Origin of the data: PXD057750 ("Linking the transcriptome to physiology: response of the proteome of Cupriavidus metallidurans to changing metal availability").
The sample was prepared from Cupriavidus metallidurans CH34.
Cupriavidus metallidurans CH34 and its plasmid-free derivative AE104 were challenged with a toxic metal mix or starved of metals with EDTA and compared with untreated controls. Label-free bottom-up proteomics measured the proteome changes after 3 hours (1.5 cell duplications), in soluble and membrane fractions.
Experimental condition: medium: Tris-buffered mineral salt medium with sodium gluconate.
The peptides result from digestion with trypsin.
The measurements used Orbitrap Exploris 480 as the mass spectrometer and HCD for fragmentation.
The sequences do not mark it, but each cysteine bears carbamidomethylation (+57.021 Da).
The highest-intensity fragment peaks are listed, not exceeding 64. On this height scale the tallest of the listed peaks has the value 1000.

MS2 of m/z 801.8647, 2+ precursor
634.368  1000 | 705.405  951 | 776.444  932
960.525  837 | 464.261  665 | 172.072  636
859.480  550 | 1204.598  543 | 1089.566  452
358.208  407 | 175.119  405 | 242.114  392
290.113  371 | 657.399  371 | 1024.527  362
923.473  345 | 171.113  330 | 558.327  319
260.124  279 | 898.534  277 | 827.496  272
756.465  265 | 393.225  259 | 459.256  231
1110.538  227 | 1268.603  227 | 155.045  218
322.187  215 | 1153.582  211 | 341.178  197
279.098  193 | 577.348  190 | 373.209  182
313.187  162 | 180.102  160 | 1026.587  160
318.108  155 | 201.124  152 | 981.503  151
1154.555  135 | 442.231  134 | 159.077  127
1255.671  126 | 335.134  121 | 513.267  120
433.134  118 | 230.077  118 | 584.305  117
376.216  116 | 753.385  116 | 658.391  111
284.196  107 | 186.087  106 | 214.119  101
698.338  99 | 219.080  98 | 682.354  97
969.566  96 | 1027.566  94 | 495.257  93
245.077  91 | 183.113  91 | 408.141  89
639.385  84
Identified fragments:
y6 634.368
y7 705.405
y8 776.444
y10-CH4SO 960.525
y4 464.261
b2 172.072
y9-CH4SO 859.480
y12-CH4SO 1204.598
y11-CH4SO 1089.566
y1 175.119
y10 1024.527
y9 923.473
y3 393.225
y12 1268.603
b2-NH3 155.045
y2 322.187
y11 1153.582
YD internal 279.098
y5 577.348
AAGI internal 313.187
b3-NH3 318.108
b3 335.134
b4-NH3 433.134
M(ox)A internal 219.080
DE internal 245.077
YDE internal 408.141
Best hit: GNYDETM(ox)AAGIAAFR
Match probability: 99%
Not ruled out: -
Modifications: oxidation on M7
Bonds covered: 13 of 14
Protein: sn-glycerol-3-phosphate-binding periplasmic protein UgpB (ugpB, Q1LLP2)
Further peaks fit a co-eluting peptide: VALM(ox)ASSEGGM(ox)DIEEVAAHTPEK (3+), giving b2 171.113, b3 284.196, y3 373.209, y6 682.354, y7 753.385, y9 981.503, y10 1110.538